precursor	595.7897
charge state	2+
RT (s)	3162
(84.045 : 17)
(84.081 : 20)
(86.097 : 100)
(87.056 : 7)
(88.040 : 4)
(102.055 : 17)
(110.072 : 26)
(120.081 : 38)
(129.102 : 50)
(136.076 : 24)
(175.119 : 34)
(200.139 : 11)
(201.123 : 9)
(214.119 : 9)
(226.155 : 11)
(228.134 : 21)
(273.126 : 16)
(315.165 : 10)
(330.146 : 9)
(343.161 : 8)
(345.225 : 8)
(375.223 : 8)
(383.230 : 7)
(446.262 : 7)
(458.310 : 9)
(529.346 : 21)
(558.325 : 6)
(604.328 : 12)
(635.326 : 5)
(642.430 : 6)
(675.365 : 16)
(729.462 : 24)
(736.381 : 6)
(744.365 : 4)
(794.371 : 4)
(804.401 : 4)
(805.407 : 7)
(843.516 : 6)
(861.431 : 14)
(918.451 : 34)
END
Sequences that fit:
- (+42.01)-MVGGEASAAVEK: 99%
Modifications: acetylation on the N-terminus
Molecular formula: C49H83N13O19S
Calculated monoisotopic mass: 1189.5649 Da
Precursor mass error: -0.0 ppm
Explained intensity: 34%
Backbone bonds with an ion: 7 of 11
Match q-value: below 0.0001
Source protein: CDKN2AIP N-terminal-like protein (Cdkn2aipnl, Q9D211)
Species: Mus musculus
Precursor neutral mass: 1189.565 Da
Residues whose order the peaks leave open: M1-V2, S7-A8, V10-K12
Annotated peaks:
375.223,y3
446.262,y4
604.328,y6
675.365,y7
804.401,y8
861.431,y9
918.451,y10
273.126,b2
330.146,b3
129.102,y1-H2O
84.045,imm E-H2O
84.081,imm K-NH3
102.055,imm E

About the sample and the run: Sample source (organism): Mus musculus. Sample conditions: material: nuclear extract; extract: GFP-trap immunoprecipitate. The proteins were cleaved with trypsin. How were the spectra acquired? On Q Exactive HF-X, using HCD.